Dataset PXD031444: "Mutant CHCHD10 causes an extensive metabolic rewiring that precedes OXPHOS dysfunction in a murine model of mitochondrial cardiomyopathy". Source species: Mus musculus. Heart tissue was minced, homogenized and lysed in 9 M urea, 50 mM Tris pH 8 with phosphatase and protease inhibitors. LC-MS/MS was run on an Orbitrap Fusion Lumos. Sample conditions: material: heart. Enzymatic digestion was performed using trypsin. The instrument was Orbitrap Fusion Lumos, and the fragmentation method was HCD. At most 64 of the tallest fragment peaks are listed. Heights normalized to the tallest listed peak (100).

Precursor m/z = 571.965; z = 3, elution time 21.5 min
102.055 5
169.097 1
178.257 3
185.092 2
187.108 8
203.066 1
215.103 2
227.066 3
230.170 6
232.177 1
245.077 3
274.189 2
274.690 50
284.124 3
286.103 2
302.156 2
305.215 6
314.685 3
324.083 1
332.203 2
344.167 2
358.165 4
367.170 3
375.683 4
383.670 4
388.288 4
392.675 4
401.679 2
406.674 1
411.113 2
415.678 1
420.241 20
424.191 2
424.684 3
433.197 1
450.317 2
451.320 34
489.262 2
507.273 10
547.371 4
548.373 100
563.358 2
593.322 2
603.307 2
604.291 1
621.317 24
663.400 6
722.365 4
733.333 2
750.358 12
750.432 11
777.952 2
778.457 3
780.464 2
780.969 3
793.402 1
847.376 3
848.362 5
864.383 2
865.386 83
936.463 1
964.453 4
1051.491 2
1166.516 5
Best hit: (+304.21)-DSNEDVSDPK(+304.21)
Est. probability: 99%
Modified residues: a TMTpro tag on the N-terminus and a TMTpro tag on K10
Molecular formula: C59[13C]14H118N14[15N]4O28
Calculated monoisotopic mass: 1712.8714 Da
Intensity explained: 84%
Backbone bonds with an ion: 9 of 9
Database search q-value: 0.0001
Protein: von Willebrand factor A domain-containing protein 8 (Vwa8, Q8CC88)
Protein positions: 1543-1552
Organism: Mus musculus
Observed mass: 1712.873 Da
Residues the ladder does not order: none
Assignments:
548.373  y2
865.386  b5
274.690  y2 2+
451.320  y1
621.317  b3
420.241  b1
750.358  b4
750.432  y4
507.273  b2
187.108  internal VS
663.400  y3
305.215  whole tag
1166.516  b8
102.055  imm(E)
848.362  b5-NH3
964.453  b6
722.365  a4
245.077  internal ED
847.376  b5-H2O
227.066  internal ED-H2O
733.333  b4-NH3
489.262  b2-H2O
215.103  internal DV
332.203  y3 2+
593.322  a3
603.307  b3-H2O
1051.491  b7
203.066  internal SD
169.097  internal VS-H2O
936.463  a6
604.291  b3-NH3